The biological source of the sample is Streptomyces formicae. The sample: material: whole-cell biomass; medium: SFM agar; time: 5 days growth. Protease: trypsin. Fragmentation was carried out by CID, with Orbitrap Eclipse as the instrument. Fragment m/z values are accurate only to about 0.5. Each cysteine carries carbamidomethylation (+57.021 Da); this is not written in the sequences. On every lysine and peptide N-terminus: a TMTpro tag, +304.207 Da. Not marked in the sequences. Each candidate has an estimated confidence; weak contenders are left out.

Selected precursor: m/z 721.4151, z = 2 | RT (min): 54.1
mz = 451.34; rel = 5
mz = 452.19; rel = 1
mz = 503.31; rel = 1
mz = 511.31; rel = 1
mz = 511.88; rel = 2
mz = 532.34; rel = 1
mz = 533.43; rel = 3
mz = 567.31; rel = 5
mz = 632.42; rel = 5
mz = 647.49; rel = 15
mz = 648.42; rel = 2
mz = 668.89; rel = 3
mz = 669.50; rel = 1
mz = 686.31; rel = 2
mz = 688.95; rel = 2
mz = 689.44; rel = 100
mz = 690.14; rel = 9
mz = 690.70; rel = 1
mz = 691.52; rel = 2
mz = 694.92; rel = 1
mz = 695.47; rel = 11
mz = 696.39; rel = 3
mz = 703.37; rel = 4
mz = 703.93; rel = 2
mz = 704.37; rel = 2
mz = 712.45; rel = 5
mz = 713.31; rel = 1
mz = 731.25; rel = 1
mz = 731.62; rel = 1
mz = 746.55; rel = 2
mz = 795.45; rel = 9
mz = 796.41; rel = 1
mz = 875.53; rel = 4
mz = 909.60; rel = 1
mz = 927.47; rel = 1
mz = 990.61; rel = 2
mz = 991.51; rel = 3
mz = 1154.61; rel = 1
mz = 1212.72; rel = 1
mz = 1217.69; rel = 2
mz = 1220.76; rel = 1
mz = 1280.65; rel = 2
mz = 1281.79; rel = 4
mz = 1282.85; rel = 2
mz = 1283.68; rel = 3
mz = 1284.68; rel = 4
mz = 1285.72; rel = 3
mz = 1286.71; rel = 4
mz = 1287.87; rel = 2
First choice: M[Oxidation]DEVPVK (99%)
Elemental formula: C51[13C]14H110N10[15N]4O19S
Theoretical neutral mass: 1440.8143 Da
Precursor error: +0.9 ppm
Bond coverage: 4 of 6
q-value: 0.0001
Source protein: ATP synthase subunit alpha (atpA, A0A291QG55)
Protein positions: 457-463
Precursor neutral mass: 1440.816 Da
Fragment assignments:
mz = 451.34; rel = 5; annotation = y1
mz = 452.19; rel = 1; annotation = none
mz = 503.31; rel = 1; annotation = none
mz = 511.31; rel = 1; annotation = none
mz = 511.88; rel = 2; annotation = none
mz = 532.34; rel = 1; annotation = none
mz = 533.43; rel = 3; annotation = y2-NH3
mz = 567.31; rel = 5; annotation = b2
mz = 632.42; rel = 5; annotation = none
mz = 647.49; rel = 15; annotation = y3
mz = 648.42; rel = 2; annotation = y3 M+1
mz = 668.89; rel = 3; annotation = none
mz = 669.50; rel = 1; annotation = none
mz = 686.31; rel = 2; annotation = none
mz = 688.95; rel = 2; annotation = none
mz = 689.44; rel = 100; annotation = none
mz = 690.14; rel = 9; annotation = none
mz = 690.70; rel = 1; annotation = none
mz = 691.52; rel = 2; annotation = none
mz = 694.92; rel = 1; annotation = none
mz = 695.47; rel = 11; annotation = none
mz = 696.39; rel = 3; annotation = b3
mz = 703.37; rel = 4; annotation = none
mz = 703.93; rel = 2; annotation = none
mz = 704.37; rel = 2; annotation = none
mz = 712.45; rel = 5; annotation = prec-H2O++
mz = 713.31; rel = 1; annotation = none
mz = 731.25; rel = 1; annotation = none
mz = 731.62; rel = 1; annotation = none
mz = 746.55; rel = 2; annotation = y4
mz = 795.45; rel = 9; annotation = b4
mz = 796.41; rel = 1; annotation = b4 M+1
mz = 875.53; rel = 4; annotation = y5
mz = 909.60; rel = 1; annotation = none
mz = 927.47; rel = 1; annotation = none
mz = 990.61; rel = 2; annotation = none
mz = 991.51; rel = 3; annotation = b6
mz = 1154.61; rel = 1; annotation = none
mz = 1212.72; rel = 1; annotation = none
mz = 1217.69; rel = 2; annotation = none
mz = 1220.76; rel = 1; annotation = none
mz = 1280.65; rel = 2; annotation = none
mz = 1281.79; rel = 4; annotation = none
mz = 1282.85; rel = 2; annotation = none
mz = 1283.68; rel = 3; annotation = none
mz = 1284.68; rel = 4; annotation = none
mz = 1285.72; rel = 3; annotation = none
mz = 1286.71; rel = 4; annotation = none
mz = 1287.87; rel = 2; annotation = none